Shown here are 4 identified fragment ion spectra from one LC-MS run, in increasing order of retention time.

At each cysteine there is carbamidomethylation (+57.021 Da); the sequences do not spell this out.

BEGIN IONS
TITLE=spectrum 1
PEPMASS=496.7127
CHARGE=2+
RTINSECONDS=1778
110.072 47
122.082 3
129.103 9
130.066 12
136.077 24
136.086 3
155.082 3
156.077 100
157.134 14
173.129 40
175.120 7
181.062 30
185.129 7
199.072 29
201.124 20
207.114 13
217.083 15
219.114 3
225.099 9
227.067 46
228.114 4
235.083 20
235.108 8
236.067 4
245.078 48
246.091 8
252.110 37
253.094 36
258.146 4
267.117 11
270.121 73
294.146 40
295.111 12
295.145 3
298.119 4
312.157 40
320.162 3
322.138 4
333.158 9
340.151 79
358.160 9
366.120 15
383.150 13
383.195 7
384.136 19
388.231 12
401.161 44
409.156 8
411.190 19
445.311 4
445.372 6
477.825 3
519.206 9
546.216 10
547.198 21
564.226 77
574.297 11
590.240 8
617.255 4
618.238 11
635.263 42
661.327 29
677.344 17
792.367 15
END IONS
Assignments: 156.077 (y1+); 270.121 (y2+); 401.161 (y3+); 564.226 (y4+); 635.263 (y5+); 245.078 (b2+); 358.160 (b3+); 252.110 (y2-H2O+); 253.094 (y2-NH3+); 383.150 (y3-H2O+); 384.136 (y3-NH3+); 546.216 (y4-H2O+); 547.198 (y4-NH3+); 618.238 (y5-NH3+); 227.067 (b2-H2O+); 340.151 (b3-H2O+); 411.190 (b4-H2O+); 217.083 (a2+); 157.134 (internal-LA-CO); 185.129 (internal-LA); 207.114 (internal-AY-CO); 235.108 (internal-AY); 246.091 (internal-MN); 267.117 (internal-YM-CO); 295.111 (internal-YM); 409.156 (internal-YMN); 110.072 (imm(H)); 136.077 (imm(Y))
What it could be:
1. EDLAYMNH (0.99)
Intensity explained: 66% | Bonds covered: 6 of 7

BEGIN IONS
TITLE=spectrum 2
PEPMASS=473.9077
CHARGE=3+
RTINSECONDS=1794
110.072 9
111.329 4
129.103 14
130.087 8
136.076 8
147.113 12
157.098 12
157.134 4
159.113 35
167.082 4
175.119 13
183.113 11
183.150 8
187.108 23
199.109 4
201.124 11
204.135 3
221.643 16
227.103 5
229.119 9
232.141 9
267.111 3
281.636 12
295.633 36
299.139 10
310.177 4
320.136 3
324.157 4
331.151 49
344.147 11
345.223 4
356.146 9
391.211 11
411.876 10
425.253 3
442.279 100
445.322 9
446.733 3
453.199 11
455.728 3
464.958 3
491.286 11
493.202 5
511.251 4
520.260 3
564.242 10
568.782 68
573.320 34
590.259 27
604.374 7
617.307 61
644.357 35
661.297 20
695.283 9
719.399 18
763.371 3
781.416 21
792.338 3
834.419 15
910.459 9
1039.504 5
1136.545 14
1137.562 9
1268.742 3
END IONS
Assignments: 175.119 (y1+); 232.141 (y2+); 345.223 (y3+); 442.279 (y4+); 221.643 (y4++); 573.320 (y5+); 644.357 (y6+); 781.416 (y7+); 391.211 (y7++); 910.459 (y8+); 455.728 (y8++); 1039.504 (y9+); 520.260 (y9++); 1136.545 (y10+); 568.782 (y10++); 617.307 (y11++); 411.876 (y11+++); 187.108 (b2+); 425.253 (y4-NH3+); 446.733 (y8-H2O++); 511.251 (y9-H2O++); 159.113 (a2+); 199.109 (internal-PE-CO); 227.103 (internal-PE); 267.111 (internal-EH); 324.157 (internal-PPE); 356.146 (internal-PEE); 453.199 (internal-PPEE); 493.202 (internal-PEEH); 564.242 (internal-PEEHA); 590.259 (internal-PPEEH); 661.297 (internal-PPEEHA); 695.283 (internal-PEEHAM); 110.072 (imm(H))
What it could be:
1. VSPPEEHAMPIGR (0.99)
Intensity explained: 66% | Bonds covered: 11 of 12

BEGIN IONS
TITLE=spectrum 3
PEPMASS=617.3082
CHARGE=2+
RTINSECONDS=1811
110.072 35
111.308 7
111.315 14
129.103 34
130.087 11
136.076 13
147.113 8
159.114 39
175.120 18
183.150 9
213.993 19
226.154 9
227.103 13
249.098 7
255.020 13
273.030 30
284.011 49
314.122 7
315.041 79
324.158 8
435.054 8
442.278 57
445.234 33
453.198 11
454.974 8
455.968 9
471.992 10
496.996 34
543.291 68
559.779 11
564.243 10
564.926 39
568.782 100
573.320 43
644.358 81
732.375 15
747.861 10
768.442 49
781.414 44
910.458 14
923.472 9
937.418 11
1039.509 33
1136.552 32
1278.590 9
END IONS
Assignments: 175.120 (y1+); 442.278 (y4+); 573.320 (y5+); 644.358 (y6+); 781.414 (y7+); 910.458 (y8+); 1039.509 (y9+); 1136.552 (y10+); 568.782 (y10++); 324.158 (b3+); 453.198 (b4+); 559.779 (y10-H2O++); 227.103 (internal-PE); 564.243 (internal-PEEHA); 110.072 (imm(H))
What it could be:
1. PPEEHAMPIGR (0.99)
Intensity explained: 44% | Bonds covered: 8 of 10

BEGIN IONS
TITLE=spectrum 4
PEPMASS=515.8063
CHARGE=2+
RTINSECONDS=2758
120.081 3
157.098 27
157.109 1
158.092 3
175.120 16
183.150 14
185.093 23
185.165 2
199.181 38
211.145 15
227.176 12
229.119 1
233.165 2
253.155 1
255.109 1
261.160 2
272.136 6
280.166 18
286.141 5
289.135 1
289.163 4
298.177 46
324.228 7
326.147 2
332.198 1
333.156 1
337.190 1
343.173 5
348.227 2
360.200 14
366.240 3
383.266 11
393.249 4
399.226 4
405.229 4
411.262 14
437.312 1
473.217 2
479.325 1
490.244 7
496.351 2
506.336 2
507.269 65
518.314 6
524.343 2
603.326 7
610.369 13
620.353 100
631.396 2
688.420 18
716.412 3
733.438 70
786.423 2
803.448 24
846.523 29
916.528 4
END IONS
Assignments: 175.120 (y1+); 289.163 (y2+); 360.200 (y3+); 507.269 (y4+); 620.353 (y5+); 733.438 (y6+); 846.523 (y7+); 185.093 (b2+); 298.177 (b3+); 411.262 (b4+); 524.343 (b5+); 157.109 (y1-H2O+); 158.092 (y1-NH3+); 272.136 (y2-NH3+); 343.173 (y3-NH3+); 490.244 (y4-NH3+); 603.326 (y5-NH3+); 716.412 (y6-NH3+); 280.166 (b3-H2O+); 393.249 (b4-H2O+); 506.336 (b5-H2O+); 157.098 (a2+); 383.266 (a4+); 496.351 (a5+); 183.150 (internal-PL-CO); 199.181 (internal-LL-CO); 211.145 (internal-PL); 227.176 (internal-LL); 233.165 (internal-LF-CO); 261.160 (internal-LF); 324.228 (internal-PLL); 332.198 (internal-LFA); 333.156 (internal-FAN); 437.312 (internal-PLLL); 120.081 (imm(F))
What it could be:
1. SPLLLFANR (0.99)
Intensity explained: 85% | Bonds covered: 7 of 8

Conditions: The material is from Homo sapiens. The method of fragmentation was HCD.